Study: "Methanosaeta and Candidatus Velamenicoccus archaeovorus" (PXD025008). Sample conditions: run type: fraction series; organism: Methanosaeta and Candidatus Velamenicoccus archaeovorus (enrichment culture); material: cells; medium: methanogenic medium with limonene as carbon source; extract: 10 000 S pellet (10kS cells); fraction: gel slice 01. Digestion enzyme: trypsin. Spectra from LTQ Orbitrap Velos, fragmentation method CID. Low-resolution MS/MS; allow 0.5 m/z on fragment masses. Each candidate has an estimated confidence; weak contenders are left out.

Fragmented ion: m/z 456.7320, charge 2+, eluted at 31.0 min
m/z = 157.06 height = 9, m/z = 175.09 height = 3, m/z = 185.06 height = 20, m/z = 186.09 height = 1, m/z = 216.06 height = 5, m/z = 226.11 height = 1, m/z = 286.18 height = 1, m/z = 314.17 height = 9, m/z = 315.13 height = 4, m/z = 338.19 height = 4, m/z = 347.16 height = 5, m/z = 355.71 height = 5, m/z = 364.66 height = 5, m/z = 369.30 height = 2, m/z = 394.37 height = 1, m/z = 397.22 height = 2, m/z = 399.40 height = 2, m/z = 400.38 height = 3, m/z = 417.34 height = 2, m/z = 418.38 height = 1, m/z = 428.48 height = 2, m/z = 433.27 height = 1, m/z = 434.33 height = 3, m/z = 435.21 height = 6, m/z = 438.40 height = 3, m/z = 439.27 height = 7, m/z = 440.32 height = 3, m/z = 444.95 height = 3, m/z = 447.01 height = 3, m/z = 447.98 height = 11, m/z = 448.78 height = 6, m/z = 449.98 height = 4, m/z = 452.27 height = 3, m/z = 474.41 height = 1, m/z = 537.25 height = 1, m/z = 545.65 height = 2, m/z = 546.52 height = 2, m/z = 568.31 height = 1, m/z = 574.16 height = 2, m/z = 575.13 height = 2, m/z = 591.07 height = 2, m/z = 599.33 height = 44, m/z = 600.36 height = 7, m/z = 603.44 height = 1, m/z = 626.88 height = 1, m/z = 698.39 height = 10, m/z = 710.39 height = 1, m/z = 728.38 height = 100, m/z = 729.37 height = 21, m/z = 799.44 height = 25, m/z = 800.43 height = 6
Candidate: IAEFNYR
Probability correct: 99%
Calculated monoisotopic mass: 911.4501 Da
Matched intensity: 74%
Cleavages seen: 6 of 6
Neutral mass: 911.449 Da
Residues whose order the peaks leave open: none
Peak annotations:
157.06,a2 or y1-H2O
175.09,y1
185.06,b2
314.17,b3
338.19,y2
364.66,y5^2
400.38,y6^2
435.21,y3-NH3
447.98,parent-H2O^2
452.27,y3
599.33,y4
600.36,y4 M+1
728.38,y5
729.37,y5 M+1
799.44,y6
800.43,y6 M+1